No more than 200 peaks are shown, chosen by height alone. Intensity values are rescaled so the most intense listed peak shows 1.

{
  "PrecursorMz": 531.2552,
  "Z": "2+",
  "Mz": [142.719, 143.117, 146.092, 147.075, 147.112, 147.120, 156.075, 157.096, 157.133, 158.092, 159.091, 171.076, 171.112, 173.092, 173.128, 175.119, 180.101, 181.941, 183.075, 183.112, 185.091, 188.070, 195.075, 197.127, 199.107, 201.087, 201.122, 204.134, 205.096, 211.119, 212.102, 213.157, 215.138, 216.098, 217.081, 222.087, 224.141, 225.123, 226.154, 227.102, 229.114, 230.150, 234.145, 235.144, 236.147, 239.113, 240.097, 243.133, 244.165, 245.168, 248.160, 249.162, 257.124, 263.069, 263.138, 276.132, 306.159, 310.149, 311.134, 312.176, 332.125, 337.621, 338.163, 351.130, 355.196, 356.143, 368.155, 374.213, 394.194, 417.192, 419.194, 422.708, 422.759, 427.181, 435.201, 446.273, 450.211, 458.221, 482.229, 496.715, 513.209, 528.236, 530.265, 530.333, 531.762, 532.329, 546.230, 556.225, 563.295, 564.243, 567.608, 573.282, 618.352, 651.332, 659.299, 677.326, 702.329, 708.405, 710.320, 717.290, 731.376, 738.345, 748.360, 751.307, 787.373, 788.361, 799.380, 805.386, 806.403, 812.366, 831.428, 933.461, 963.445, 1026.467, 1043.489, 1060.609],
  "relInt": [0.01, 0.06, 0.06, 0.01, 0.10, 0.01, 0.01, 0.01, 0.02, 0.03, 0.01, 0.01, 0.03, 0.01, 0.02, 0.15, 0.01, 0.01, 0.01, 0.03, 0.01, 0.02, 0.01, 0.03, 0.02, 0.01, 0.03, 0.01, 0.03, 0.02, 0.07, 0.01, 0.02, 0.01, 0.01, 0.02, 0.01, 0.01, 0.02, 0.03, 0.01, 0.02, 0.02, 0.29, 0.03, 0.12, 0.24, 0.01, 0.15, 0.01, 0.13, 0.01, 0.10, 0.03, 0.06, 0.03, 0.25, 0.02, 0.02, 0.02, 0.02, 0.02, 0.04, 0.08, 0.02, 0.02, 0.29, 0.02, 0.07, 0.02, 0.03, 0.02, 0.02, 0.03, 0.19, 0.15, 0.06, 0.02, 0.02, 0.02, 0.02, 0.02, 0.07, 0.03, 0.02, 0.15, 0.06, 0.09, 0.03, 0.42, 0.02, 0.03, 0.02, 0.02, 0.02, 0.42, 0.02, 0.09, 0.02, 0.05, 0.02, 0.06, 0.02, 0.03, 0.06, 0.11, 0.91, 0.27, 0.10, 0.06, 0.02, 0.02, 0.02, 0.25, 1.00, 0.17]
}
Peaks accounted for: y4 = 564.243, y5 = 677.326, b3-NH3 = 368.155, y6 = 805.386, y2 = 306.159, b2-NH3 = 240.097, y3 = 435.201, y1 = 175.119, b2-H2O = 239.113, y6-NH3 = 788.361, b2 = 257.124, y6-H2O^2 = 394.194, y6-H2O = 787.373, b6-H2O = 738.345, y4-H2O = 546.230, y1-NH3 = 158.092, y7-H2O^2 = 458.221, y3-H2O = 417.192
Ranking:
#1 QQQLEEMR | 0.99
Modified residues: none
Molecular formula: C42H72N14O16S
Theoretical neutral mass: 1060.4971 Da
Bonds covered: 6 of 7
From protein: Afadin (AFDN, P55196)
Residues whose order the peaks leave open: none

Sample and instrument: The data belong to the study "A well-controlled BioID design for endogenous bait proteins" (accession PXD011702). The sample is from Homo sapiens. Recorded for this sample: strain: HCT116; material: cells; treatment: doxorubicin and biotin; dose: doxorubicin 1 µM; biotin 50 µM; time: 24 h; medium: McCoy's 5A with dialyzed FBS; extract: streptavidin enrichment of biotinylated proteins. Protease: trypsin. The mass spectrometer was Q Exactive. Charge deconvolution was applied to those fragments whose charge was readable.